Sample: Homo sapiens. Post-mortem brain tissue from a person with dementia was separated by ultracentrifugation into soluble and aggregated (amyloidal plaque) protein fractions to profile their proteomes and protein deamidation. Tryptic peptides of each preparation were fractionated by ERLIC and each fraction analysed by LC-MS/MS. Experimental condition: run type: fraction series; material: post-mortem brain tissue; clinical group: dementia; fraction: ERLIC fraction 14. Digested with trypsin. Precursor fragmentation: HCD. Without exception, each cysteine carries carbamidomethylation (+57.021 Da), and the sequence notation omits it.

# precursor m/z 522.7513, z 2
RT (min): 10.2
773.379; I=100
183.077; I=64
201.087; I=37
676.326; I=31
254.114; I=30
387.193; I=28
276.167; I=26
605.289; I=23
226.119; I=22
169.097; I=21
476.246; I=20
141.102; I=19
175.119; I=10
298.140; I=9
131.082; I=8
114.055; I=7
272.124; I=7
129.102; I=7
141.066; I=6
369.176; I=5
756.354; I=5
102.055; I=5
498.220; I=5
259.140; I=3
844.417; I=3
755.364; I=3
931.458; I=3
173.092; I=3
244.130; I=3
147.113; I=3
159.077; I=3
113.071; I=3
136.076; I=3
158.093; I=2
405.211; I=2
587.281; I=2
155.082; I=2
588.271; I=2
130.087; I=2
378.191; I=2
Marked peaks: 175.119 [y1], 276.167 [y2], 405.211 [y3], 476.246 [y4], 605.289 [y5], 676.326 [y6], 773.379 [y7], 387.193 [y7²⁺], 844.417 [y8], 114.055 [b1], 201.087 [b2], 272.124 [b3], 369.176 [b4], 158.093 [y1-NH3], 259.140 [y2-NH3], 587.281 [y5-H2O], 755.364 [y7-H2O], 756.354 [y7-NH3], 378.191 [y7-H2O²⁺], 183.077 [b2-H2O], 254.114 [b3-H2O], 173.092 [a2], 244.130 [a3], 131.082 [SA-CO internal], 141.066 [SA-H2O internal], 141.102 [AP-CO internal], 159.077 [SA internal], 169.097 [AP internal], 298.140 [PAE internal], 498.220 [PAEAE internal], 102.055 [E immonium]
Possible identities:
1. [Acetyl]-ASAPAEAETR, 99%
PTMs: acetylation on the N-terminus; Calculated monoisotopic mass: 1043.4884 Da; Cleavages seen: 9 of 9; Protein's organism: Homo sapiens; Neutral mass: 1043.488 Da; Order taken from the database: none